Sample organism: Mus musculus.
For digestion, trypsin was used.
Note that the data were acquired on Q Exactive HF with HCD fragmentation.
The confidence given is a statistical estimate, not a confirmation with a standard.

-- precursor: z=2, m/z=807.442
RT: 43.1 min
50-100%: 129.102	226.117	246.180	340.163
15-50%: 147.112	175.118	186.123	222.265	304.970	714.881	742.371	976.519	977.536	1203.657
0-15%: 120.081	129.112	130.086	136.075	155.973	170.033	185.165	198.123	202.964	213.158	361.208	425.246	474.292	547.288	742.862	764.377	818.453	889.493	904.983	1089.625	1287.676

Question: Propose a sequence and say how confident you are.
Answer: GKPQNLSASASVLDVK [0.99]

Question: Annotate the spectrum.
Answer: 147.112 y1+ +K; 246.180 y2+ +V; 361.208 y3+ +D; 474.292 y4+ +L; 818.453 y8+; 889.493 y9+ +A; 976.519 y10+ +S; 1089.625 y11+ +L; 1203.657 y12+ +N; 714.881 y14++ +PQ; 186.123 b2+ +GK; 129.102 y1-H2O+; 130.086 y1-NH3+; 340.163 internal-PQN

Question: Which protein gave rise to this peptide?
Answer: Sal-like protein 4 (Sall4, Q8BX22), residues 362 to 377.

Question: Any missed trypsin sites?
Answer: Zero missed sites.